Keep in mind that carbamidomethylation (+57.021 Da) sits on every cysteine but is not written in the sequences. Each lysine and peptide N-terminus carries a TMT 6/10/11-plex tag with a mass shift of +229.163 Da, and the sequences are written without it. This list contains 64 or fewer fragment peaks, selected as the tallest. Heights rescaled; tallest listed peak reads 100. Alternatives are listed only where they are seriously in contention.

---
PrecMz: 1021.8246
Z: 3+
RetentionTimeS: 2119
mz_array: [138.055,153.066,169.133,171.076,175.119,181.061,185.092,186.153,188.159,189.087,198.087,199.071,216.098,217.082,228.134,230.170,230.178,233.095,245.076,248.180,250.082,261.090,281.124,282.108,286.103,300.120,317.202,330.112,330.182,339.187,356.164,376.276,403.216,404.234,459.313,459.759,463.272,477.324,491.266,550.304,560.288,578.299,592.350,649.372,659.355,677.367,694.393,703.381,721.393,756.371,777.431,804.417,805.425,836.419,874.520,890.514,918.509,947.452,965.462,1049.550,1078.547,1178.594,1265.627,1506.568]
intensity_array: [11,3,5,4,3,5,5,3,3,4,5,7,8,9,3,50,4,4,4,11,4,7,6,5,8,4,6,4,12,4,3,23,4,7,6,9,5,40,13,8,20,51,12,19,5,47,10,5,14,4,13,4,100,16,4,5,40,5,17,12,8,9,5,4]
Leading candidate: SSSSVQLMESSESTNTTIEDEDTK
Estimated confidence: 99%
Mods: only the fixed ones; Molecular formula: C118[13C]8H209N29[15N]2O54S; Calculated monoisotopic mass: 3062.4491 Da; Mass error: +0.9 ppm; Matched intensity: 81%; Cleavages seen: 17 of 23; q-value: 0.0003; Protein match: calcium/calmodulin-dependent protein kinase (Camk2a, A0A8I6AKH1); Taxon: Rattus norvegicus; Neutral mass: 3062.452 Da; Order taken from the database: S11-T17
Fragment assignments:
ion	m/z
y1	376.276
y2	477.324
y3	592.350
y4	721.393
y5	836.419
y6	965.462
y7	1078.547
b1	317.202
b2	404.234
b3	491.266
b4	578.299
b5	677.367
b6	805.425
b7	918.509
b8	1049.550
b9	1178.594
b10	1265.627
y2-H2O	459.313
y4-H2O	703.381
y6-H2O	947.452
b4-H2O	560.288
b5-H2O	659.355
a3	463.272
a4	550.304
a5	649.372
a6	777.431
a7	890.514
int. ST-H2O	171.076
int. ST	189.087
int. TN-H2O	198.087
int. ES-H2O	199.071
int. TN	216.098
int. ES	217.082
int. VQ	228.134
int. ME-CO	233.095
int. ED	245.076
int. ME	261.090
cleaved tag	230.170

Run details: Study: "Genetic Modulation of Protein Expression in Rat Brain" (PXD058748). Species of origin: Rattus norvegicus. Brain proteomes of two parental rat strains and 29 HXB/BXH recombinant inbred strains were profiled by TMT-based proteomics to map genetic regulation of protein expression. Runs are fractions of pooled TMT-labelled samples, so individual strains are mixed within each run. The sample: material: whole brain. The digestion used trypsin. Fragmentation by HCD; spectra measured on Orbitrap Fusion.